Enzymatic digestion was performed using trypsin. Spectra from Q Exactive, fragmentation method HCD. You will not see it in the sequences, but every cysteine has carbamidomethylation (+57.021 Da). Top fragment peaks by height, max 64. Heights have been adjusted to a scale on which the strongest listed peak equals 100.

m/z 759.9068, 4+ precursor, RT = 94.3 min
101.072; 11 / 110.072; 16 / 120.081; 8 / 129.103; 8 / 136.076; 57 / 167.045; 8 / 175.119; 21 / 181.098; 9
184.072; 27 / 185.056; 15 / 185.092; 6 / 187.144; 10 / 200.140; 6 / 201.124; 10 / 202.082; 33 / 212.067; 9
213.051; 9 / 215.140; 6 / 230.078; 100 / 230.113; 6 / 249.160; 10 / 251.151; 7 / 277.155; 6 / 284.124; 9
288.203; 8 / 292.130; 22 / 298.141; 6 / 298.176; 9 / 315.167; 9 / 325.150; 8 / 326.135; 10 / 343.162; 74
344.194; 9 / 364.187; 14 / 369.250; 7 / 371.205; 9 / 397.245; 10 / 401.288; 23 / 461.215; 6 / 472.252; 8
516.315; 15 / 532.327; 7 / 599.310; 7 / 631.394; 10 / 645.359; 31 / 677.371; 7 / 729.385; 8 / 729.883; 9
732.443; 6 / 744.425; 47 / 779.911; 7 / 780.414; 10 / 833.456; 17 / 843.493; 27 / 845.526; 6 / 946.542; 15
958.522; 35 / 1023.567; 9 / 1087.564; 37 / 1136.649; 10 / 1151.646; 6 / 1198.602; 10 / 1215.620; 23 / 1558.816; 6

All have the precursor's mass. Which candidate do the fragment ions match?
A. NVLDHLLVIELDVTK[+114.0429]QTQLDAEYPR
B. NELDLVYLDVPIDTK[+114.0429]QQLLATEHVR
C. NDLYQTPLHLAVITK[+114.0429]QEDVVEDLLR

Answer: C, NDLYQTPLHLAVITK[+114.0429]QEDVVEDLLR. A count of matched b and y ions gives 2 for A, 1 for B and 16 for C.

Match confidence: 99%
Peak assignments:
| m/z | ion |
|---|---|
| 101.072 | imm Q |
| 110.072 | imm H |
| 136.076 | imm Y |
| 175.119 | y1 |
| 187.144 | IT-28 internal |
| 202.082 | a2 |
| 212.067 | b2-18 |
| 213.051 | b2-17 |
| 215.140 | IT internal |
| 230.078 | b2 |
| 230.113 | QT internal |
| 249.160 | LY-28 internal |
| 251.151 | LH internal |
| 277.155 | LY internal |
| 288.203 | y2 |
| 292.130 | YQ internal |
| 315.167 | a3 |
| 325.150 | b3-18 |
| 326.135 | b3-17 |
| 343.162 | b3 |
| 344.194 | TK[+114.0429] internal |
| 371.205 | K[+114.0429]Q internal |
| 401.288 | y3 |
| 472.252 | TK[+114.0429]Q internal |
| 516.315 | y4 |
| 532.327 | PLHLA internal |
| 599.310 | y10-18^2+ |
| 631.394 | PLHLAV internal |
| 645.359 | y5 |
| 729.385 | y11^2+ |
| 729.883 | y11^2+ 13C |
| 744.425 | y6 |
| 779.911 | y12^2+ |
| 780.414 | y12^2+ 13C |
| 843.493 | y7 |
| 958.522 | y8 |
| 1087.564 | y9 |
| 1151.646 | y19^2+ |
| 1198.602 | y10-17 |
| 1215.620 | y10 |
| 1558.816 | y12 |